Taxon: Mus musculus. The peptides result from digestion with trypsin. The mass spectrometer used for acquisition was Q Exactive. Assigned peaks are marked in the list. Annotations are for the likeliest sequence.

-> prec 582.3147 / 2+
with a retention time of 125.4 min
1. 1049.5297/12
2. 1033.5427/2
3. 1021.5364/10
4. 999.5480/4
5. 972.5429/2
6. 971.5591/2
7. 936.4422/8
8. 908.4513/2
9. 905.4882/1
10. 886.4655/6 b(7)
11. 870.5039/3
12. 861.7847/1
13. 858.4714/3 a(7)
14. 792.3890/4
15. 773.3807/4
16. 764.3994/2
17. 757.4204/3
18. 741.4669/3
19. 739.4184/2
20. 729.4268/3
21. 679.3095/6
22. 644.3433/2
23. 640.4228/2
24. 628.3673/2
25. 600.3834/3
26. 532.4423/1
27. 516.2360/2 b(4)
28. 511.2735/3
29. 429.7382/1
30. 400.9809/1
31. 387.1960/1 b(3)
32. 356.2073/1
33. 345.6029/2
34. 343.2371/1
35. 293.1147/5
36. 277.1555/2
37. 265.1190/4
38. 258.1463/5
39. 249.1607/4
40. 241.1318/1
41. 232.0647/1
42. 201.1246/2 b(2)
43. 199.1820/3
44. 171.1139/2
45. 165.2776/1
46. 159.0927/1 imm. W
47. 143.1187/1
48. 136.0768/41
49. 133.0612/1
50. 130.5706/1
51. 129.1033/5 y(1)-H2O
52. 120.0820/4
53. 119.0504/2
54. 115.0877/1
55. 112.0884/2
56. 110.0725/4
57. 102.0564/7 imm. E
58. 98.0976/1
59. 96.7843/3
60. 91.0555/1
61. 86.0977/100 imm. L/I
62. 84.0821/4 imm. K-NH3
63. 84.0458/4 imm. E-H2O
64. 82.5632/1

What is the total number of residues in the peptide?
9 residues in total.

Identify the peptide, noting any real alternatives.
{"TVWELEKMK": 0.85}

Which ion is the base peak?
m/z 86.0977 = imm. L/I; the immonium ion of leucine or isoleucine.

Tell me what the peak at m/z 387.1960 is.
At m/z 387.1960 the ion is b(3), which denotes the first 3 residues (TVW), charge 1+.